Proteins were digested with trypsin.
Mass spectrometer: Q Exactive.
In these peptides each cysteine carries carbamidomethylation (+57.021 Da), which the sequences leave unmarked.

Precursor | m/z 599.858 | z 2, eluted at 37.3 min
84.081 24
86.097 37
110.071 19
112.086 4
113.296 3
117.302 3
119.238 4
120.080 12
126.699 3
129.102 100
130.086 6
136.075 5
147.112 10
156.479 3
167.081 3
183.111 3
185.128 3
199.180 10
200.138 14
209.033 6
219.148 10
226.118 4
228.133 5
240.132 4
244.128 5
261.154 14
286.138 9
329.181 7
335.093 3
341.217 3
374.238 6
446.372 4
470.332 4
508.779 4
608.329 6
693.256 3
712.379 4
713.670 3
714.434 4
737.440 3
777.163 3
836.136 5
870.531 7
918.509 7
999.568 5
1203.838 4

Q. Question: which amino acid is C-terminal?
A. It is lysine (K).

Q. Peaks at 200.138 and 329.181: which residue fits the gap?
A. The gap comes to 129.043. The residue that fits is glutamate (E), residue mass 129.043.

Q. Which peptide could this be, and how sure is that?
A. AKEGVINLLNK
Reliability: very strong, 99%

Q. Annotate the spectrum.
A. 84.081 is immonium K-NH3, 86.097 is immonium L/I, 129.102 is y1-H2O, 130.086 is y1-NH3, 147.112 is y1, 183.111 is b2-NH3, 200.138 is b2, 244.128 is y2-NH3, 261.154 is y2, 286.138 is internal EGV, 329.181 is b3, 341.217 is internal INL, 374.238 is y3, 714.434 is y6, 870.531 is y8, 999.568 is y9

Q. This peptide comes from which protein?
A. Bacterioferritin (bfrB, A0A0K2G8K8), residues 3 to 13.